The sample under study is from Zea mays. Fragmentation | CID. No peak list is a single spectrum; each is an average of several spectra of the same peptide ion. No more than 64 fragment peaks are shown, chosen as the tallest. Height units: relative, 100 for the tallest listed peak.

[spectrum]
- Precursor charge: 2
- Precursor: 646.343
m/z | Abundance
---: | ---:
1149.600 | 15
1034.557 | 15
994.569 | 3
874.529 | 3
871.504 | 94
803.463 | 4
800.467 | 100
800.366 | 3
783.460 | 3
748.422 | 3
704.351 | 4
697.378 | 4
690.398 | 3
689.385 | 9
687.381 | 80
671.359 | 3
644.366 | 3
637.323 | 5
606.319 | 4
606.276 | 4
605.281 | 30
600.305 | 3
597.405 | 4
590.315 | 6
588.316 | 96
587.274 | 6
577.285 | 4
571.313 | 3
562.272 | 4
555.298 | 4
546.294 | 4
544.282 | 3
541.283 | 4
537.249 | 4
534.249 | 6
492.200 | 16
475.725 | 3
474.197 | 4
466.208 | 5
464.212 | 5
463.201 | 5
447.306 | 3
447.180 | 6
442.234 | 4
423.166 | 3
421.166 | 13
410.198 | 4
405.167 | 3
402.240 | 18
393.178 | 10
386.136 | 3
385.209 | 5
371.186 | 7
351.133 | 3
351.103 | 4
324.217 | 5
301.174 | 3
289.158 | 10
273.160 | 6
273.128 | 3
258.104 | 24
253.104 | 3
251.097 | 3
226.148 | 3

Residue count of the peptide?
Residue count: 11.

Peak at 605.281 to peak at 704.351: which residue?
Observed 99.070, residue mass 99.068, matched to valine (V).

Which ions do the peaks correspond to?
b3: 258.104
y2: 289.158
y3-NH3: 385.209
y3: 402.240
b4: 421.166
a5: 464.212
b5-H2O: 474.197
b5: 492.200
a6: 577.285
b6-H2O: 587.274
y4: 588.316
b6: 605.281
b6 13C: 606.276
precursor-H2O++: 637.323
y5: 687.381
b7: 704.351
y6: 800.467
y7: 871.504
y8: 1034.557
y9: 1149.600

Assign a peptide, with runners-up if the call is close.
AADYALVWINR
How sure: very strong, 99%
Also possible: none